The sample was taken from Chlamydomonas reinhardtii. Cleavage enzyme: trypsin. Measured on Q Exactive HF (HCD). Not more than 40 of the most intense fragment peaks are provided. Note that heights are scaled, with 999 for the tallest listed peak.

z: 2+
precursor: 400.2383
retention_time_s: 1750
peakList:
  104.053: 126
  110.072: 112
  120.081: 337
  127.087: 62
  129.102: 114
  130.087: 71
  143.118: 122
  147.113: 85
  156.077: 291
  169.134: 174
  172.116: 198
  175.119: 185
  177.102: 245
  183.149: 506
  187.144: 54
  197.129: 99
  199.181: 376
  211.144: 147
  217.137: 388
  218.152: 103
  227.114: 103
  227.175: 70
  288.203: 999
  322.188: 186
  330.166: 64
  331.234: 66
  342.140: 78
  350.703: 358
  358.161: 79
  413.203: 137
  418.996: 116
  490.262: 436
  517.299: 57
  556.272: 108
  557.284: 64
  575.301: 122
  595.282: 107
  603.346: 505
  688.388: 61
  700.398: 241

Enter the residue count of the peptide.
Residue count: 7.

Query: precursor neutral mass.
The value is 798.462 Da, the product of (m/z − 1.00728) and 2.

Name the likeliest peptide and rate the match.
VPLSDLR
Match confidence: 98%
Next best: none close

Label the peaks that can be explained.
a2+ = 169.134 | y1+ = 175.119 | b2+ = 197.129 | y2+ = 288.203 | y6++ = 350.703 | internal-PLSD = 413.203 | y4+ = 490.262 | y5+ = 603.346 | y6+ = 700.398